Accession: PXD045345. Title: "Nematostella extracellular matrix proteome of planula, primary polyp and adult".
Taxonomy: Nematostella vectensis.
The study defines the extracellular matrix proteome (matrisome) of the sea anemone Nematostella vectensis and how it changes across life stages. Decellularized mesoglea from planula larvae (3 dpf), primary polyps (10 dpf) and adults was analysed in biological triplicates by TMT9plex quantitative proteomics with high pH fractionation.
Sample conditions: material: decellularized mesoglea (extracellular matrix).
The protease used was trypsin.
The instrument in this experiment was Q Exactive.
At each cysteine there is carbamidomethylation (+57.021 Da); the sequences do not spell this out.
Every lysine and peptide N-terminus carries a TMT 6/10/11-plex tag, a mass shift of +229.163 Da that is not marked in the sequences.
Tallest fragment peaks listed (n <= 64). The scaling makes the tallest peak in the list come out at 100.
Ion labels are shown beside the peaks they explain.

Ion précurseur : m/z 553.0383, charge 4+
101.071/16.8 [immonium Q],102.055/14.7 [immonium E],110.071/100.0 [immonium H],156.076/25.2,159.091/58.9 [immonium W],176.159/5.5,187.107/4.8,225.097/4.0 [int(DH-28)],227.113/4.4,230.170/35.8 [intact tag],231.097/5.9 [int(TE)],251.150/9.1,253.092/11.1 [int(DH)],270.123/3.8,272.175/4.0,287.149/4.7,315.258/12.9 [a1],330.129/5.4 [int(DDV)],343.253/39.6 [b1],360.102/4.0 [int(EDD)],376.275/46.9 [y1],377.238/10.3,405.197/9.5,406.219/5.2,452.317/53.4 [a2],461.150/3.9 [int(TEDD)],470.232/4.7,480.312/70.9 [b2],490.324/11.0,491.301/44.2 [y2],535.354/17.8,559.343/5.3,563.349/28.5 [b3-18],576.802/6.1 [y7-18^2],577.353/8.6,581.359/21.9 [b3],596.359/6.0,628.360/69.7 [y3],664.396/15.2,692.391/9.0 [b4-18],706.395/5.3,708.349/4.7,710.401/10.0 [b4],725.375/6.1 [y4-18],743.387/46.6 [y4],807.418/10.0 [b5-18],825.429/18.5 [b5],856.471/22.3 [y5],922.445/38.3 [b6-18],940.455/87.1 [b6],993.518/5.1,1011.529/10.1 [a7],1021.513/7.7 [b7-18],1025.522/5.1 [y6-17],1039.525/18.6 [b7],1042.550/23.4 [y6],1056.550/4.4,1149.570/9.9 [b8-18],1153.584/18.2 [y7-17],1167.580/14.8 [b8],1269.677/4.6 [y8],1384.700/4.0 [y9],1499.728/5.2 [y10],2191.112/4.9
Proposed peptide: LHTEDDVQWLDHDK - 0.99
Chemical formula: C92[13C]8H151N23[15N]2O31; Monoisotopic mass: 2208.1217 Da; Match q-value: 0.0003; Protein: Talin (NEMVEDRAFT_v1g159935, A7RL15); Protein positions: 176-189; Protein's organism: Nematostella vectensis; Residues the ladder does not order: none